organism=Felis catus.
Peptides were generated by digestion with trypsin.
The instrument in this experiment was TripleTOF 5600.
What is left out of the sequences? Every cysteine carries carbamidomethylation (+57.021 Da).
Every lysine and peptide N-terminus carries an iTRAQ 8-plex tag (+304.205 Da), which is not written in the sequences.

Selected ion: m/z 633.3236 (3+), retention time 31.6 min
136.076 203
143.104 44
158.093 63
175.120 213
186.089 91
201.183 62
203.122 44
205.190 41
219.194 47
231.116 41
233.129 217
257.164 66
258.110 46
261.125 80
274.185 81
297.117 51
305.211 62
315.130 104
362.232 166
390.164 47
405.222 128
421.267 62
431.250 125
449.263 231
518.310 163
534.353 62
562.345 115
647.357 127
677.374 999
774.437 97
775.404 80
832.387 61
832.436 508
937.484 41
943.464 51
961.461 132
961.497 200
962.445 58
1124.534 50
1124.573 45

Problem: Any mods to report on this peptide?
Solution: Modifications to report: none.

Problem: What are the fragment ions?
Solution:
677.374,b4
832.436,y7
449.263,b2
175.120,y1
136.076,immonium Y
362.232,b1
518.310,y4
961.461,y8
405.222,y3
647.357,y5
431.250,b2-H2O
562.345,b3
315.130,int EGQ
774.437,b5
274.185,y2
775.404,y6
257.164,y2-NH3
158.093,y1-NH3
305.211,whole tag
421.267,a2
534.353,a3
943.464,y8-H2O
297.117,int EGQ-H2O
1124.534,y9
390.164,int PYE
203.122,int MV-CO
937.484,b6
231.116,int MV

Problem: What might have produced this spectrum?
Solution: GSLDPYEGQEIMVR
Match probability: 99%
Runners-up: none

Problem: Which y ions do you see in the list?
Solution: y1, y2, y3, y4, y5, y6, y7, y8 and y9.

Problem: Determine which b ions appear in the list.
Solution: b1, b2, b3, b4, b5 and b6.